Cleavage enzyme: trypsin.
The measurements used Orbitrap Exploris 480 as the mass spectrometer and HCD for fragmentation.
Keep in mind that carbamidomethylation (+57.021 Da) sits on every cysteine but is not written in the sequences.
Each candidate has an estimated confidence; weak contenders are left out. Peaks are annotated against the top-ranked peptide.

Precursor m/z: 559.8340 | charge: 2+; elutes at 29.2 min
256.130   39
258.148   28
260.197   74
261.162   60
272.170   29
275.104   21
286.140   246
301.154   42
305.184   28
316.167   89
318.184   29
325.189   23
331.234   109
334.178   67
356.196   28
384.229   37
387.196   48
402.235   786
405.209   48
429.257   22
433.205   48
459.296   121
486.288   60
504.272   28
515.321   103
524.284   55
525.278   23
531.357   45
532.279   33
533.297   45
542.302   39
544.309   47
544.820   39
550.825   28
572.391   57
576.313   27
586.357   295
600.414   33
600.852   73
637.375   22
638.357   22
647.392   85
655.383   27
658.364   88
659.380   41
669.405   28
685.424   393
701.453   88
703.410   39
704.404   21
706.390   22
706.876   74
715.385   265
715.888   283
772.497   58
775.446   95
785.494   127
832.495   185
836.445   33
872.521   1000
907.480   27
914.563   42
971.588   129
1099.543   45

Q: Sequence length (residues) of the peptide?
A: Number of residues: 11.

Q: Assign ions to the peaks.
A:
331.234	y3 +LAK
459.296	y5 +GA
785.494	y8 +VNL
872.521	y9 +S
971.588	y10 +V
334.178	b3 +FVS
669.405	y7-NH3
316.167	b3-H2O
550.825	parent-H2O 2+
301.154	int(SVN)
356.196	int(NLGA)

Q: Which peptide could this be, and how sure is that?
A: FVSVNLGALAK
Confidence: near certain
Lower-ranked matches: none close

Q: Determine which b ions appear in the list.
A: b3.

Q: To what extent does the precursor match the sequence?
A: m/z calculated: 559.8320. Resulting error: +3.5 ppm.

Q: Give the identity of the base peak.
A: Ion y9 is the peak at m/z 872.521: the last 9 residues (SVNLGALAK), charge 1+.

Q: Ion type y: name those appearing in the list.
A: y3, y5, y8, y9 and y10.